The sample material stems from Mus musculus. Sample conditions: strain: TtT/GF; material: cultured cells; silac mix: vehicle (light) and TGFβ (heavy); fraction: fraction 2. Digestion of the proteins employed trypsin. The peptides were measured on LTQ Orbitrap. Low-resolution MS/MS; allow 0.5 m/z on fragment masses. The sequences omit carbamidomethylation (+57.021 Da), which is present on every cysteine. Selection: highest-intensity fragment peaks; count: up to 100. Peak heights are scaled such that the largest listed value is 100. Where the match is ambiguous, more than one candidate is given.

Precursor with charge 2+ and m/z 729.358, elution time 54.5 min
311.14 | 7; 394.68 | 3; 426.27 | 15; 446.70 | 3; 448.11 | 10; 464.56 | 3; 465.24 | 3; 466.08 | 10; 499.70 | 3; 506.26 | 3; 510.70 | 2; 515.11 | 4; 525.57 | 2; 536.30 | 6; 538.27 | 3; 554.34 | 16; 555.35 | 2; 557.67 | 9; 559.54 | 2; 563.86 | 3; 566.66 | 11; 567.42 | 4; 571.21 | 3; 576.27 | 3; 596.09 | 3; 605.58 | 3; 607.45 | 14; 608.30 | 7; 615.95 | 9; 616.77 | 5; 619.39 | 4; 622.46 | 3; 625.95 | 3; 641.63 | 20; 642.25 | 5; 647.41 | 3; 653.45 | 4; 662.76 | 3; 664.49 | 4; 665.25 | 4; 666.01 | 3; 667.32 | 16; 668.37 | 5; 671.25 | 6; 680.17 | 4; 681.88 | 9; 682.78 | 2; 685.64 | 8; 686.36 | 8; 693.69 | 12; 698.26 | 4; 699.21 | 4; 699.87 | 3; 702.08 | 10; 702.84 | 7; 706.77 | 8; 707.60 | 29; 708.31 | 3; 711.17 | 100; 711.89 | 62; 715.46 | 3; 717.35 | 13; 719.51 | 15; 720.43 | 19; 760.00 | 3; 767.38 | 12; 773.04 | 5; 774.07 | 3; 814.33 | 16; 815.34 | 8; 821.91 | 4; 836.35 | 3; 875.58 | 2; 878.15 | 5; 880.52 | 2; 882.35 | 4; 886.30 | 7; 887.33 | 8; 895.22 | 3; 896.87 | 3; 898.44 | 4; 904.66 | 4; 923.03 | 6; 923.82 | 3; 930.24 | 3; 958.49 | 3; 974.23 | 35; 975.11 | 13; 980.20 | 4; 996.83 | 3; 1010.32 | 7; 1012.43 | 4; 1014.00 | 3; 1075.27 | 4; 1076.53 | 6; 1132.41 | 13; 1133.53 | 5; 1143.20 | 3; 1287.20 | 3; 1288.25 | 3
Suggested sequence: EPVGTCFLQDGTK[Label:13C(6)]
Reliability: 99%
Elemental formula: C56[13C]6H98N16O22S | Calculated monoisotopic mass: 1456.6964 Da | Explained intensity: 29% | Backbone bonds with an ion: 7 of 12 | Protein match: Integrin alpha-V (Itgav, P43406) | Protein positions: 153-165 | Organism: Mus musculus
Interpreted peaks: 311.14 is y(3) | 426.27 is y(4) | 466.08 is b(5)-H2O | 536.30 is y(5)-H2O | 554.34 is y(5) | 555.35 is y(5) iso1 | 557.67 is y(10)-H2O++ | 566.66 is y(10)++ | 607.45 is y(11)-H2O++ | 667.32 is y(6) | 668.37 is y(6) iso1 | 720.43 is parent-H2O++ | 814.33 is y(7) | 815.34 is y(7) iso1 | 886.30 is b(8)-H2O | 974.23 is y(8) | 975.11 is y(8) iso1 | 1132.41 is y(10) | 1133.53 is y(10) iso1